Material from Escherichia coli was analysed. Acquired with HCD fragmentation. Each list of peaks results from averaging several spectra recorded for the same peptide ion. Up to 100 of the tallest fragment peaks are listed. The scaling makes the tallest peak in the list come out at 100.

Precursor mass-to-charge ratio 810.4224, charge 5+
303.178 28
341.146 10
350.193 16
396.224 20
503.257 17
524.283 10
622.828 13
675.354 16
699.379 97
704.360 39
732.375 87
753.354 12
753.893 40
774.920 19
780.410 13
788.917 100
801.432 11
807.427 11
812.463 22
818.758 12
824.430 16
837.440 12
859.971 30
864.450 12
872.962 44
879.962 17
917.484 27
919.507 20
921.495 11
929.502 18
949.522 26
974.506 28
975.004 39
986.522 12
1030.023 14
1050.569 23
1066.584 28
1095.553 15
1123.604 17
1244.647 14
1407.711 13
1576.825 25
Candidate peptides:
#1 LFLTHGHLFGPENLPALNQN[Deamidated]DVLVYGHTHLPVAEQR (confidence 90%)
#2 LFLTHGHLFGPENLPALN[Deamidated]QNDVLVYGHTHLPVAEQR (confidence 10%)
Too few site-determining ions to place the modification firmly.
Share of listed intensity explained: 87%
Bond coverage: 22 of 35
Order not shown by the fragments: L1-L8, P11-E12, V22-L23, G26-H27, P31-V32, A33-E34, Q35-R36
Assigned peaks (top candidate): y2 = 303.178 | internal-PEN = 341.146 | y6++ = 350.193 | internal-NLPA = 396.224 | y4 = 503.257 | internal-PALNQ = 524.283 | y11++ = 622.828 | b12++ = 675.354 | y6 = 699.379 | y12++ = 704.360 | b13++ = 732.375 | y13++ = 753.893 | b14-NH3++ = 780.410 | b14++ = 788.917 | y14-H2O++ = 801.432 | y7 = 812.463 | b15++ = 837.440 | y15++ = 859.971 | b16-NH3++ = 864.450 | b16++ = 872.962 | y16++ = 917.484 | b8 = 919.507 | b17++ = 929.502 | y8 = 949.522 | y17++ = 975.004 | b18++ = 986.522 | y18-H2O++ = 1030.023 | y9 = 1050.569 | b9 = 1066.584 | b10 = 1123.604 | y11 = 1244.647 | y12 = 1407.711 | b14 = 1576.825